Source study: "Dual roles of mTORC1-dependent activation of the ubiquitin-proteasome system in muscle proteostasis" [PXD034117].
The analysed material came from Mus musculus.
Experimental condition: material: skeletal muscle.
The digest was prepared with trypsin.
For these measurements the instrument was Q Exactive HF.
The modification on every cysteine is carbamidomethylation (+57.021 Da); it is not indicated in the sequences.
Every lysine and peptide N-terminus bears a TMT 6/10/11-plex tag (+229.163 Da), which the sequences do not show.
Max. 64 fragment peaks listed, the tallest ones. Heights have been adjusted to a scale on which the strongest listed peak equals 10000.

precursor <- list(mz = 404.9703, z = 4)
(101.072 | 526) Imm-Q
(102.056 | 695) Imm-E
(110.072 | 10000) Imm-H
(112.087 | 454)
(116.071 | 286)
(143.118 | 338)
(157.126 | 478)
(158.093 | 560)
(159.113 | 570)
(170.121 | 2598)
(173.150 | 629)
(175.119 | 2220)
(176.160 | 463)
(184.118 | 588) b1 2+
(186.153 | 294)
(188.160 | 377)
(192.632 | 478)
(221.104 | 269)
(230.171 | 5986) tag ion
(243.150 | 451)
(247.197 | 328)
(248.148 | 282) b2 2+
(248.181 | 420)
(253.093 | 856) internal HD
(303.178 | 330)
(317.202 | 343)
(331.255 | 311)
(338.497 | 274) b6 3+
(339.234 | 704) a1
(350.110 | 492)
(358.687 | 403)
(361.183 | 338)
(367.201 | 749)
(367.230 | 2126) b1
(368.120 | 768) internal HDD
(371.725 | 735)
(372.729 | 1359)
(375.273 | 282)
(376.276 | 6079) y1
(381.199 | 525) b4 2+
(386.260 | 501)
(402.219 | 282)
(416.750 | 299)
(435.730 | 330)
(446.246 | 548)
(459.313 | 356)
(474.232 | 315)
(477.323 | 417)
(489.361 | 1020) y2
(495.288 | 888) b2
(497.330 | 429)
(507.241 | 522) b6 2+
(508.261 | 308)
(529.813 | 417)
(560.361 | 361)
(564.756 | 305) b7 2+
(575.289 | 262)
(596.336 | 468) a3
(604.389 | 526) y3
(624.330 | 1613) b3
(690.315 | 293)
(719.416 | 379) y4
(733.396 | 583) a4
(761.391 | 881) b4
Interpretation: HQEHHDDIK
Confidence: very high, 99%
Modifications: only the fixed ones
Elemental formula: C64[13C]8H111N19[15N]2O21
Monoisotopic mass: 1615.8472 Da
Precursor error: +3.0 ppm
Cleavages seen: 8 of 8
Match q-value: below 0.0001
Organism: Mus musculus
Order taken from the database: none